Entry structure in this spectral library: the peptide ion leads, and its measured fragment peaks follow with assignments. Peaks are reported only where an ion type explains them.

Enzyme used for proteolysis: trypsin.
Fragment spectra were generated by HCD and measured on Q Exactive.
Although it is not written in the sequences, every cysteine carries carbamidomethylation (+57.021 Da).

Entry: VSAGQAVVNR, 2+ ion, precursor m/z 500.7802
129.07 157 internal AG
131.08 205 internal SA-CO
158.09 136 y1-NH3
159.08 240 internal SA
159.11 999 a2
169.10 692 b2-H2O
171.11 130 internal AV
175.12 667 y1
186.09 217 internal GQ
187.11 344 b2
216.10 81 internal SAG
240.13 319 b3-H2O
257.12 262 internal AGQ
258.15 152 b3
272.13 272 y2-NH3
289.16 178 y2
328.16 103 internal AGQA
371.20 90 y3-NH3
388.23 411 y3
487.30 499 y4
558.34 898 y5
669.37 98 y6-NH3
686.40 184 y6
726.39 124 y7-NH3
743.42 761 y7
814.45 615 y8
884.47 79 y9-NH3
901.49 546 y9
Confidence: 99%

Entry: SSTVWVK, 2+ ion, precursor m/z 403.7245
129.10 999 y1-H2O
130.09 419 y1-NH3
147.08 350 a2
147.11 674 y1
157.06 48 b2-H2O
159.09 561 imm. W
175.07 124 b2
228.17 49 y2-H2O
246.18 289 y2
258.11 54 b3-H2O
432.26 283 y3
531.33 110 y4
632.38 94 y5
Confidence: 99%

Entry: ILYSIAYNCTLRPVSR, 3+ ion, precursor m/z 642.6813
136.08 999 imm. Y
157.13 47 internal IA-CO
158.09 45 y1-NH3
173.13 205 internal SI-CO
175.12 336 y1
185.13 47 internal IA
197.13 42 internal PV
199.18 844 a2
201.12 173 internal SI
215.14 42 internal TL
223.11 112 internal YS-CO
227.18 398 b2
233.09 69 internal YS-H2O
245.12 40 y2-NH3
249.16 89 internal LY-CO
251.10 162 internal YS
262.15 46 y2
272.16 99 internal SIA
277.16 37 internal LY
278.11 45 internal YN
346.18 228 internal LYS-H2O
364.19 89 internal LYS
435.23 40 internal YSIA
441.25 65 y4-NH3
458.27 347 y4
543.28 38 y9-NH3²⁺
551.79 101 y9²⁺
597.35 90 y5-NH3
633.33 224 y10²⁺
660.33 57 y11-NH3²⁺
668.84 610 y11²⁺
710.44 83 y6-NH3
725.39 255 y12²⁺
759.90 35 y13-H2O²⁺
760.39 42 y13-NH3²⁺
768.90 494 y13²⁺
811.48 95 y7-NH3
841.43 91 y14-H2O²⁺
850.43 636 y14²⁺
906.98 108 y15²⁺
971.51 89 y8-NH3
1085.55 159 y9-NH3
1248.62 92 y10-NH3
1319.65 123 y11-NH3
Confidence: 99%

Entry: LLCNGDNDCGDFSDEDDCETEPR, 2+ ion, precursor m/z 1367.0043
120.08 23 imm. F
133.04 258 imm. C(cam)
175.12 156 y1
199.18 155 a2
227.18 78 b2
254.16 23 y2-H2O
255.15 104 y2-NH3
272.17 999 y2
274.12 45 internal LC
275.08 147 internal CN
332.10 52 internal CNG
333.09 52 internal DCG
383.20 28 y3-H2O
387.21 87 b3
401.21 92 y3
447.13 116 internal CNGD
502.26 186 y4
631.30 77 y5
656.27 23 b6-NH3
791.34 416 y6
906.36 296 y7
1021.39 162 y8
1132.42 84 y9-H2O
1150.43 236 y9
1247.45 29 y10-H2O
1265.46 177 y10
1334.48 34 y11-H2O
1352.49 306 y11
1481.54 41 y12-H2O
1499.56 279 y12
1614.59 77 y13
1653.60 29 y14-H2O
1671.61 206 y14
1814.60 36 y15-NH3
1831.64 139 y15
1946.66 91 y16
2043.68 25 y17-NH3
2060.72 61 y17
2232.77 22 y19
Confidence: 99%

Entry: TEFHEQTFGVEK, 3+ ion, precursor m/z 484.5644
120.08 765 imm. F
129.10 999 y1-H2O
130.09 485 y1-NH3
147.11 576 y1
203.10 553 a2
213.09 80 b2-H2O
231.10 130 b2
258.15 539 y2-H2O
276.16 280 y2
306.14 83 internal TFG
375.23 70 y3
396.17 131 internal EFH-H2O
414.18 234 internal EFH
432.25 285 y4
537.76 93 y9²⁺
579.32 114 y5
680.36 69 y6
937.46 100 y8
Confidence: 99%